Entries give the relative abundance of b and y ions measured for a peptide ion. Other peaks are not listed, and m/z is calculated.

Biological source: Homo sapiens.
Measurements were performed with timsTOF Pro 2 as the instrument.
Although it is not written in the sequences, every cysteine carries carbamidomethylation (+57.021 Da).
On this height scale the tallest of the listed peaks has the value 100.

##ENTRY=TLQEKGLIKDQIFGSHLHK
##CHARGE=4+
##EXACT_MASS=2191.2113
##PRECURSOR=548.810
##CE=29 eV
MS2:
[1181.606, 15%] = y10
[989.547, 44%] = y17^2
[938.521, 14%] = y8
[925.518, 59%] = y16^2
[883.525, 31%] = b8
[860.996, 33%] = y15^2
[825.437, 100%] = y7
[768.438, 64%] = y13^2
[684.398, 49%] = b12^2
[678.368, 30%] = y6
[657.357, 52%] = b6
[655.354, 62%] = y11^2
[627.856, 55%] = b11^2
[621.347, 52%] = y5
[600.335, 53%] = b5
[591.307, 72%] = y10^2
[534.315, 61%] = y4
[533.793, 62%] = y9^2
[397.256, 46%] = y3
[343.198, 59%] = b3

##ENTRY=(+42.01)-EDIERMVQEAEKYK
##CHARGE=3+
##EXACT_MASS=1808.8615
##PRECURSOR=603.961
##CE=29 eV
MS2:
[994.520, 3%] = y8
[915.424, 31%] = b7
[895.452, 33%] = y7
[819.911, 21%] = y13^2
[767.393, 100%] = y6
[638.351, 34%] = y5
[567.314, 31%] = y4
[497.764, 58%] = y8^2
[448.230, 31%] = y7^2
[438.271, 37%] = y3
[400.171, 57%] = b3
[384.200, 46%] = y6^2
[343.161, 35%] = b5^2
[310.176, 31%] = y2

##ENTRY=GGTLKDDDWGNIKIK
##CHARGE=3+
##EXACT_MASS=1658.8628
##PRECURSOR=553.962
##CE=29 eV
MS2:
[1331.695, 5%] = y11
[1272.585, 5%] = b12
[1203.600, 5%] = y10
[1159.501, 9%] = b11
[1088.573, 5%] = y9
[1045.458, 7%] = b10
[988.437, 8%] = b9
[973.547, 5%] = y8
[858.520, 15%] = y7
[802.358, 81%] = b8
[773.417, 15%] = y13^2
[757.386, 21%] = b14^2
[722.893, 24%] = y12^2
[700.844, 10%] = b13^2
[687.331, 14%] = b7
[672.440, 100%] = y6
[666.351, 14%] = y11^2
[636.796, 10%] = b12^2
[615.419, 40%] = y5
[602.304, 17%] = y10^2
[580.254, 9%] = b11^2
[572.304, 8%] = b6
[544.790, 8%] = y9^2
[523.233, 17%] = b10^2
[501.376, 22%] = y4
[494.722, 10%] = b9^2
[487.277, 10%] = y8^2
[457.277, 7%] = b5
[429.763, 25%] = y7^2
[401.682, 11%] = b8^2
[388.292, 18%] = y3
[336.724, 20%] = y6^2
[329.182, 8%] = b4
[308.213, 10%] = y5^2
[260.197, 16%] = y2

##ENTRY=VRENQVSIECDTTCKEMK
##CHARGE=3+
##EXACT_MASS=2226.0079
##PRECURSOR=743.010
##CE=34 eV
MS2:
[1330.606, 30%] = b11
[1301.517, 45%] = y10
[1172.474, 51%] = y9
[1055.548, 27%] = b9
[1012.444, 78%] = y8
[986.426, 95%] = y16^2
[975.438, 50%] = b16^2
[926.505, 45%] = b8
[897.417, 33%] = y7
[813.421, 99%] = b7
[796.369, 34%] = y6
[751.320, 74%] = y12^2
[716.330, 54%] = b12^2
[695.321, 49%] = y5
[665.806, 70%] = b11^2
[651.262, 60%] = y10^2
[627.321, 27%] = b5
[586.741, 68%] = y9^2
[528.278, 71%] = b9^2
[499.262, 41%] = b4
[449.212, 73%] = y7^2
[407.214, 60%] = b7^2
[385.219, 32%] = b3
[314.164, 100%] = b5^2
[278.153, 88%] = y2

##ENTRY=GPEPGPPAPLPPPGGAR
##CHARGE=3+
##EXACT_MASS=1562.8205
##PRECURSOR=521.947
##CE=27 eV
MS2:
[1261.658, 47%] = b14
[1204.636, 49%] = b13
[861.494, 31%] = y9
[705.380, 100%] = y15^2
[651.357, 71%] = y7
[592.333, 81%] = y13^2